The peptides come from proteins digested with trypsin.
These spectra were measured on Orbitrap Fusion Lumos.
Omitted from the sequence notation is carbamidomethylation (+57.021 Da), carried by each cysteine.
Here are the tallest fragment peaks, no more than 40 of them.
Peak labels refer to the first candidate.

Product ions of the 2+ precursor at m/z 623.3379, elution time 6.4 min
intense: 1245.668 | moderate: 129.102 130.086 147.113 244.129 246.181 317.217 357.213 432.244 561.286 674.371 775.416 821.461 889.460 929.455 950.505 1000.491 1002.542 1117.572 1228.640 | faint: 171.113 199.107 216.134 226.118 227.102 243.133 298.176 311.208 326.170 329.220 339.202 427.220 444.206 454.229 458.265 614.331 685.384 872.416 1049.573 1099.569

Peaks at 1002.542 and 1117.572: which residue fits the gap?
The gap equals 115.030 and corresponds to aspartate (D), which has a residue mass of 115.027.

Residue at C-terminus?
Lysine (K).

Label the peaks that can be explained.
  129.10 y1-H2O
  130.09 y1-NH3
  147.11 y1
  171.11 int. AV
  216.13 a2
  226.12 b2-H2O
  227.10 b2-NH3
  243.13 int. IE
  244.13 b2
  246.18 y2
  317.22 y3
  329.22 a3
  339.20 b3-H2O
  357.21 b3
  432.24 y4
  444.21 int. DINT
  454.23 b4-NH3
  561.29 y5
  614.33 precursor-H2O^2
  674.37 y6
  685.38 b6
  775.42 y7
  889.46 y8
  929.46 b8
  1000.49 b9
  1002.54 y9
  1099.57 b10
  1117.57 y10
  1245.67 precursor

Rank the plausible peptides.
1. KDINTIEDAVK: 0.99

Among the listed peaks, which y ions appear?
y1, y2, y3, y4, y5, y6, y7, y8, y9 and y10.

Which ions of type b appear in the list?
b2, b3, b6, b8, b9 and b10.

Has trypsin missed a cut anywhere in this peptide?
missed=1; after K1.

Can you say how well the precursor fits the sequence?
Calculated m/z: 623.3379; error: 0.0 ppm.